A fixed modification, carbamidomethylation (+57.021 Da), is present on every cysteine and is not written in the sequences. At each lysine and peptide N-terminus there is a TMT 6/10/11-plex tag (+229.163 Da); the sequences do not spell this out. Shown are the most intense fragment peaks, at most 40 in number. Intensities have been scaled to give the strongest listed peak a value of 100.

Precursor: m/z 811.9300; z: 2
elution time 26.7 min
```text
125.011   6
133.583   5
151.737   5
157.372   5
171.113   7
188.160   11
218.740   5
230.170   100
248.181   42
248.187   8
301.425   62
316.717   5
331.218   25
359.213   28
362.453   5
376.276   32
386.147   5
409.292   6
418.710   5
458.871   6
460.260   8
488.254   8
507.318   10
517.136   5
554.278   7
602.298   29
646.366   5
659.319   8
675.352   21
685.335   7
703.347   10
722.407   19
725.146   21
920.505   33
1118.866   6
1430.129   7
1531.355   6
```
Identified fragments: 376.276 [y1], 507.318 [y2], 722.407 [y4], 920.505 [y6], 359.213 [b1], 488.254 [b2], 602.298 [b3], 703.347 [b4], 685.335 [b4-18], 331.218 [a1], 460.260 [a2], 675.352 [a4], 230.170 [cleaved tag]
Sequence: EENTPTSQMK
Est. probability: 99%
Could also be: none found
Modified residues: only the fixed ones
Molecular formula: C62[13C]8H117N15[15N]2O24S
Calculated monoisotopic mass: 1621.8387 Da
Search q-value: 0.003
Species: Mus musculus
Neutral mass: 1621.845 Da
Order not fixed by the main ion series: P5-T6, S7-Q8

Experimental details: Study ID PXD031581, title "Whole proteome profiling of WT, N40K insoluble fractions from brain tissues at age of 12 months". The biological material was derived from Mus musculus. Sample details: run type: fraction series; material: hippocampus; time: 12 months of age; extract: RIPA-insoluble fraction (8 M urea, 2% SDS); tmt mix: wild type and N40K transgenic; fraction: 25. Digestion of the proteins employed trypsin. Fragmentation: HCD; instrument: Q Exactive HF.